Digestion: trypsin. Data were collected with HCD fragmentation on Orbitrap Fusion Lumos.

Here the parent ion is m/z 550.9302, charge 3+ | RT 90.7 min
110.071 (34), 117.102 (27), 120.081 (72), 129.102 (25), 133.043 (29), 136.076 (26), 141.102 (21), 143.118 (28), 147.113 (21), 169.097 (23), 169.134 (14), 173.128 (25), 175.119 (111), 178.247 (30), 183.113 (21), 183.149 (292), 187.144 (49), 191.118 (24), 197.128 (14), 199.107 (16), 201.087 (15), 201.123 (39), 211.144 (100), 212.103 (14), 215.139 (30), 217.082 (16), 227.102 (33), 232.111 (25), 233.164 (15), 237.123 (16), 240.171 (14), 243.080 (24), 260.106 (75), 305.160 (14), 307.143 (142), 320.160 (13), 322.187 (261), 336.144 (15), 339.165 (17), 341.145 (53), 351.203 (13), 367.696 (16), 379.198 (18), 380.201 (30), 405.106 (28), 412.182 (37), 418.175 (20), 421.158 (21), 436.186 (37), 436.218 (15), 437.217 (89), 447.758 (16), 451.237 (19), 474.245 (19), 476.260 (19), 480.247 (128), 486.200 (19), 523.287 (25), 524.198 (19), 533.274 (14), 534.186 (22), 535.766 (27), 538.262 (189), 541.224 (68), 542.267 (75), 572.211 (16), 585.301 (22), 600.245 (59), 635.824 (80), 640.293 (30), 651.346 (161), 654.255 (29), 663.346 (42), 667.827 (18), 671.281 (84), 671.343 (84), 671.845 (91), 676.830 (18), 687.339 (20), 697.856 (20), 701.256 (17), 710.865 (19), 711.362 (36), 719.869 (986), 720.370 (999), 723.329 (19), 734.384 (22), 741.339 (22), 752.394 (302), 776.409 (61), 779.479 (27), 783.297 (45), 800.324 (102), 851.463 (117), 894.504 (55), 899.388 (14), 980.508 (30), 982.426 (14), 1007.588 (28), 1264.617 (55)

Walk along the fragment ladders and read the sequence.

The precursor ion at m/z 550.9302 carries charge 3+, so its neutral mass is 1649.769 Da.

y ions: C-terminus first, starting mass water plus a proton (19.018):
y1 175.119: +156.101 = R
y2 322.187: +147.068 = F
y3 437.217: +115.030 = D
y4 538.262: +101.045 = T
y5 651.346: +113.084 = L/I
y6 752.394: +101.048 = T
y7 851.463: +99.069 = V
y8 980.508: +129.045 = E
MH+ minus the last y ion: 670.27 = a gap, left open

Reading from the N-terminal end, the b series starts at a proton (1.007):
b2 260.106: +259.099 = a gap (could be C(+57.02) + V, or M + Q, in either order)
b4 486.200: +226.094 = a gap (could be E + P, in either order)
b5 600.245: +114.045 = N
b6 671.281: +71.036 = A
b7 800.324: +129.043 = E
b8 899.388: +99.064 = V

Sequence with mass gaps: [259.099][226.094]NAEVTLTDFR. L is written for L/I.

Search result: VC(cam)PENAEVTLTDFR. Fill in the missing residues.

The gap of 259.099 is VC(cam), calculated 259.099.
The gap of 226.094 is PE, calculated 226.095.
Whole peptide: calculated 1649.772 Da, measured 1649.769.

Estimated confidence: 99%
Fragment annotation: 175.119 is y1 | 322.187 is y2 | 437.217 is y3 | 538.262 is y4 | 651.346 is y5 | 752.394 is y6 | 851.463 is y7 | 980.508 is y8 | 260.106 is b2 | 486.200 is b4 | 600.245 is b5 | 671.281 is b6 | 800.324 is b7 | 899.388 is b8 | 305.160 is y2-NH3 | 734.384 is y6-H2O | 367.696 is y6-H2O^2+ | 687.339 is y12-H2O^2+ | 654.255 is b6-NH3 | 783.297 is b7-NH3 | 982.426 is b9-H2O | 232.111 is a2 | 341.145 is PEN internal | 412.182 is PENA internal | 541.224 is PENAE internal | 640.293 is PENAEV internal | 120.081 is immonium F | 133.043 is immonium C(cam)